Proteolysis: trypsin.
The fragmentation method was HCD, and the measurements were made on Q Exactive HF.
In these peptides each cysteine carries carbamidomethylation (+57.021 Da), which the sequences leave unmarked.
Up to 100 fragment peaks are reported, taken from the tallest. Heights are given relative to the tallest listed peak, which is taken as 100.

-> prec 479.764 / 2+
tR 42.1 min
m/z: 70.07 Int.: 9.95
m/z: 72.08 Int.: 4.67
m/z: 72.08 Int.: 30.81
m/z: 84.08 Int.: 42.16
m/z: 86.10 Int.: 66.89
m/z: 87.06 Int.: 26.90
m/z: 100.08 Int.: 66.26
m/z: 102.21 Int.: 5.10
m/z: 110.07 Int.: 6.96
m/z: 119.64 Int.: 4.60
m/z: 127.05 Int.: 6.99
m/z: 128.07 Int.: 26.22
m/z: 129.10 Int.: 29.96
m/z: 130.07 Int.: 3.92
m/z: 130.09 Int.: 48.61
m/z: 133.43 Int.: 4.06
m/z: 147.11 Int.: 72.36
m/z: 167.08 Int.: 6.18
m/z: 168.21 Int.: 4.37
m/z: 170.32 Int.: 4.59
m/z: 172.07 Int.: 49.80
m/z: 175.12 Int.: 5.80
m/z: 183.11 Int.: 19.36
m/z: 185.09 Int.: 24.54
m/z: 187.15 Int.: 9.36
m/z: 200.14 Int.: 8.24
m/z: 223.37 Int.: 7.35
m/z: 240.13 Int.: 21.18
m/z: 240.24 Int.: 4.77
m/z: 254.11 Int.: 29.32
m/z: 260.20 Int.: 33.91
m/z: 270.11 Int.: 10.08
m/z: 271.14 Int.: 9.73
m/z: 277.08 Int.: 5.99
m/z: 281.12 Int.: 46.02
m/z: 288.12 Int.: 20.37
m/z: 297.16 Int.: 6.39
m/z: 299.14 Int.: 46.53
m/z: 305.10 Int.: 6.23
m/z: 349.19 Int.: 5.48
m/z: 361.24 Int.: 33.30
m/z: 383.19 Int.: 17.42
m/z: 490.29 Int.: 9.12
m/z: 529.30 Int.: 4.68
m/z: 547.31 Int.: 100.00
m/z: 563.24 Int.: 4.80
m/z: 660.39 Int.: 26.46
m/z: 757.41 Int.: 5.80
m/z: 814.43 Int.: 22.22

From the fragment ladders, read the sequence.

The precursor has m/z 479.764 and charge 2+, which gives a neutral mass of 957.513 Da.

y ions: C-terminus first, starting mass water plus a proton (19.018):
y1 147.11: +128.09 = K
y2 260.20: +113.09 = L/I
y3 361.24: +101.04 = T
y4 490.29: +129.05 = E
y5 547.31: +57.02 = G
y6 660.39: +113.08 = L/I
Delta mass, final y ion to intact peptide (MH+): 298.13 = a gap, not read here

b series from the N-terminal end, starting value H+ (1.007):
b1 128.07: +127.06 = V with the terminal +27.99
b2 185.09: +57.02 = G
b3 299.14: +114.05 = N

Sequence matched: (+27.99)-VGNLGETIK (theoretical mass 957.513 Da). These steps cannot tell L from I.

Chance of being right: 90%
Marked peaks: y1 +K (147.11) | y2 +I (260.20) | y3 +T (361.24) | y4 +E (490.29) | y5 +G (547.31) | y6 +L (660.39) | b1 +(+27.99)-V (128.07) | b2 +G (185.09) | b3 +N (299.14) | y1-H2O (129.10) | y1-NH3 (130.09) | y5-H2O (529.30) | y7-NH3 (757.41) | y8-NH3 (814.43) | b2-H2O (167.08) | b3-H2O (281.12) | a1 (100.08) | a3 (271.14) | internal-GN (172.07) | internal-GET-H2O (270.11) | internal-GET (288.12) | V immonium (72.08) | K-NH3 immonium (84.08) | L/I immonium (86.10) | N immonium (87.06)